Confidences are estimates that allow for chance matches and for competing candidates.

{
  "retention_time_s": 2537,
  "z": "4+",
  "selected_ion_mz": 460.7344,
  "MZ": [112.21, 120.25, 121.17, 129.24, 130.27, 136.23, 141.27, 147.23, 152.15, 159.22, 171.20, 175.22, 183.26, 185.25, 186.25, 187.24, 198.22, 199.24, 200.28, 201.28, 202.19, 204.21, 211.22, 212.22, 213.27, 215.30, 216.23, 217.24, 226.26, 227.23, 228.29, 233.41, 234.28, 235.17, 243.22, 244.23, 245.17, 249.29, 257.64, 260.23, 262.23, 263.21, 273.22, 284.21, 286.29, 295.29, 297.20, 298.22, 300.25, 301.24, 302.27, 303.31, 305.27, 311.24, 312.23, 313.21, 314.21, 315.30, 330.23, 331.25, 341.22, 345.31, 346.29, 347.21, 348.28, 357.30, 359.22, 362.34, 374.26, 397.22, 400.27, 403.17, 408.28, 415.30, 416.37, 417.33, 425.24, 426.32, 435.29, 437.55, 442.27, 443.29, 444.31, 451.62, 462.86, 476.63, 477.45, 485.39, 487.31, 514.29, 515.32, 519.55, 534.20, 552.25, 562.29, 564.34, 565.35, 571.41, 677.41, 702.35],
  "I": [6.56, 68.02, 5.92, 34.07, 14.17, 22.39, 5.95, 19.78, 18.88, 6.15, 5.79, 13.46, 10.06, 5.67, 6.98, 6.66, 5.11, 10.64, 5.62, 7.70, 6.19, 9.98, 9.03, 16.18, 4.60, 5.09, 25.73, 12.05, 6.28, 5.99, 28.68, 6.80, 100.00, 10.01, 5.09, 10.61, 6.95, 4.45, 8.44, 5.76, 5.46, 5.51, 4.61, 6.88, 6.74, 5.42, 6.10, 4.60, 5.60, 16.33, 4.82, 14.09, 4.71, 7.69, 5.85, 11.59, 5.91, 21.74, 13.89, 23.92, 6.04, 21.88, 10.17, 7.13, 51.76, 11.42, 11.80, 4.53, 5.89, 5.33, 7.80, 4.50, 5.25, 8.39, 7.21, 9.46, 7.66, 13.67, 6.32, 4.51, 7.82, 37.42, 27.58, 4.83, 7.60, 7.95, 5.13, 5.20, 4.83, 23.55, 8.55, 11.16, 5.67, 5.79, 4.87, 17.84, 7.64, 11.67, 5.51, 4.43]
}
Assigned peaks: 147.23 y1, 204.21 y2, 303.31 y3, 417.33 y4, 514.29 y5, 301.24 b2, 415.30 b3, 562.29 b4, 443.29 b10(3+), 129.24 y1-H2O, 120.25 imm F, 136.23 imm Y, 515.32 y5 isotope
Suggested sequence: YHNFKDFINFPNVGK (near certain)
Modifications: none
Formula: C88H122N22O22
Theoretical neutral mass: 1838.9104 Da
Cleavages seen: 8 of 14
Protein match: Polyphosphate kinase (ppk, P0A7B2)
Taxon: Escherichia coli
Observed mass: 1838.908 Da

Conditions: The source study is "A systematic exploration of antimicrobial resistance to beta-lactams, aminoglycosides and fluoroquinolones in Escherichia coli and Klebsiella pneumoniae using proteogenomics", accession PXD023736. Sample origin: Escherichia coli. Clinical Escherichia coli and Klebsiella pneumoniae isolates were profiled by whole genome sequencing, broth microdilution susceptibility testing and shotgun proteomics to see which antimicrobial resistance proteins can be detected by LC-MS/MS and explain resistance to beta-lactams, aminoglycosides and fluoroquinolones. Protein abundances, including porins, were compared between resistant and susceptible isolates. Conditions of this sample: material: cell pellet; medium: Mueller-Hinton II broth; time: overnight culture. The peptides result from digestion with trypsin. Fragmentation: HCD; instrument: Orbitrap Fusion Lumos. Fragment m/z values are accurate only to about 0.5.